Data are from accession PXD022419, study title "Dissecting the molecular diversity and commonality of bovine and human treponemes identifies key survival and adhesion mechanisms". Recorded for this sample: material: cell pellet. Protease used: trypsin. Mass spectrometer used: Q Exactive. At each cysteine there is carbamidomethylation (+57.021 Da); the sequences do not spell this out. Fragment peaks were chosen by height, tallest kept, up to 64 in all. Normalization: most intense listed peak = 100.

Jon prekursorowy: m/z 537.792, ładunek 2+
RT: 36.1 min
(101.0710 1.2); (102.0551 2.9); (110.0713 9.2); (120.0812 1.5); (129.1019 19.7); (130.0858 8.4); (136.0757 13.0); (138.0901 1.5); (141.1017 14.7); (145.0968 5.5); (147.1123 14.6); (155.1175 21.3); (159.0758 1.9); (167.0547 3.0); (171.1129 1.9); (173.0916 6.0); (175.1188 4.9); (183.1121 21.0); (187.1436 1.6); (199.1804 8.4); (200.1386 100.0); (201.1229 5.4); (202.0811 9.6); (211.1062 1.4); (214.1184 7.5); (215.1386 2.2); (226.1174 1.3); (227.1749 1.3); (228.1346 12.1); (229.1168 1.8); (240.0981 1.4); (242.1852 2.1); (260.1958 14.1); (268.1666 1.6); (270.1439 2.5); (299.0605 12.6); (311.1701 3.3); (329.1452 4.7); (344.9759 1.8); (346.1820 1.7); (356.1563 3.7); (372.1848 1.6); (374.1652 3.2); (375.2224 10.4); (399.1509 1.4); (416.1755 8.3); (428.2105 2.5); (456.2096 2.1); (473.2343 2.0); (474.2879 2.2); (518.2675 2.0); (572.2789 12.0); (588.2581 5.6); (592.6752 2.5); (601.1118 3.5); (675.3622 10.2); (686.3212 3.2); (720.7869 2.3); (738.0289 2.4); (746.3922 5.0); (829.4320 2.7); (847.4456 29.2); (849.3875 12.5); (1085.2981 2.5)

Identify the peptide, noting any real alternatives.
NITASNVDIK
Confidence: 99%
Alternative assignments: none

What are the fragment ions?
129.1019	y1-H2O
130.0858	y1-NH3
145.0968	internal TA-CO
147.1123	y1
159.0758	internal AS
173.0916	internal TA
187.1436	internal IT-CO
200.1386	a2
201.1229	internal DI-CO
202.0811	internal SN
211.1062	b2-NH3
214.1184	internal NV
215.1386	internal IT
228.1346	b2
229.1168	internal DI
242.1852	y2-H2O
260.1958	y2
311.1701	b3-H2O
329.1452	internal NVD
372.1848	internal ASNV
374.1652	internal TASN
375.2224	y3
416.1755	internal SNVD
474.2879	y4
675.3622	y6
746.3922	y7
829.4320	y8-H2O
847.4456	y8

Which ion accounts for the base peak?
m/z 200.1386 = a2; the first 2 residues (NI), charge 1+, minus CO.

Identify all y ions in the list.
y1, y2, y3, y4, y6, y7 and y8.